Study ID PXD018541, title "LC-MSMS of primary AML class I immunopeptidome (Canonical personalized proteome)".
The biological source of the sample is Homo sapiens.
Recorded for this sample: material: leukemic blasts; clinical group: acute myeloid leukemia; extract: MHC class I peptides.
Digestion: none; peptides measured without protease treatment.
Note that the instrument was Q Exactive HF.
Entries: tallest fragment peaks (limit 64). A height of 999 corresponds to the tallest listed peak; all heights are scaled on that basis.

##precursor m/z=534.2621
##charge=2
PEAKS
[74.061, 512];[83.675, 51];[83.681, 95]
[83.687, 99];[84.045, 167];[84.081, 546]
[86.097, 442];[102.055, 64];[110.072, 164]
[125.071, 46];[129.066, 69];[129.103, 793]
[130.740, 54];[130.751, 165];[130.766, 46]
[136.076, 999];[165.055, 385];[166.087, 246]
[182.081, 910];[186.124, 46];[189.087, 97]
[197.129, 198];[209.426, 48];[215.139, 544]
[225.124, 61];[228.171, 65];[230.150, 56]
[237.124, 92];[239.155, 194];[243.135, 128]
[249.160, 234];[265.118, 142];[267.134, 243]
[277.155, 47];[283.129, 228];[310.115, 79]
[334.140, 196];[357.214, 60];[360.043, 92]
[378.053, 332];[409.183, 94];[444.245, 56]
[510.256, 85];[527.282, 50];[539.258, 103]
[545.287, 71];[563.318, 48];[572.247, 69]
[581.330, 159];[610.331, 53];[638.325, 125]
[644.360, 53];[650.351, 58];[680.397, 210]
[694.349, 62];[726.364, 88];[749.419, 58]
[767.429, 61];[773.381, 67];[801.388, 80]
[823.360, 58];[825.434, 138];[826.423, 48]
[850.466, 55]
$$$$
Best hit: TKDGHVYTF, probability 0.98
Modifications: none | Chemical formula: C49H70N12O15 | Theoretical neutral mass: 1066.5084 Da | Share of listed intensity explained: 30% | Backbone bonds with an ion: 5 of 8 | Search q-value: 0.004 | From protein: Probable E3 ubiquitin-protein ligase HERC1 (HERC1, Q15751) | Residues: 4255-4263 | Neutral mass: 1066.510 Da | Residues the ladder does not order: T1-K2, D3-H5
Explained peaks: 74.06 [a1], 84.08 [imm K-17], 110.07 [imm H], 136.08 [imm Y], 166.09 [y1], 230.15 [b2], 267.13 [y2], 310.12 [internal DGH], 409.18 [internal DGHV], 539.26 [b5], 610.33 [a6], 638.33 [b6], 801.39 [b7]